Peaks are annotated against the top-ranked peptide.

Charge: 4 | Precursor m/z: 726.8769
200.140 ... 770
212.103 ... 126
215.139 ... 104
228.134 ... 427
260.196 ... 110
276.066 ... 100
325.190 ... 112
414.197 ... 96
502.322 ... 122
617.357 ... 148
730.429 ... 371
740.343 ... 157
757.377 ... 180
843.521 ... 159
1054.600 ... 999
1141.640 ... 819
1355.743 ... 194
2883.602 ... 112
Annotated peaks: y2+ +LK 260.196 | y4+ +EL 502.322 | y5+ +D 617.357 | y6+ +L 730.429 | y7+ +L 843.521 | y9+ +PN 1054.600 | y10+ +S 1141.640 | b2+ +NI 228.134 | b4+ +GE 414.197 | b7+ +ITE 757.377 | b7-NH3+ 740.343 | a2+ 200.140 | internal PN 212.103 | internal IT 215.139 | internal C[Carbamidomethyl]D 276.066
Possible peptides:
  NIGEITELAGC[Carbamidomethyl]DYLTISPNLLDELLK	90%
Modifications: carbamidomethylation on C11; Theoretical neutral mass: 2903.4838 Da; Precursor error: -1.8 ppm; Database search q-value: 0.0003; Taxon: Verticillium dahliae

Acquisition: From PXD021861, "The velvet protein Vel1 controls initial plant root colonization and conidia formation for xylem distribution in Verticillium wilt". This sample is of Verticillium dahliae JR2 origin. Conditions of this sample: strain: JR2; material: mycelium; medium: potato dextrose medium; time: 72 h growth; extract: GFP-Trap affinity pull-down. The enzyme used for digestion was trypsin. The spectra were recorded on Q Exactive HF. Fragment m/z values are singly charged equivalents where a charge could be assigned, and as recorded otherwise.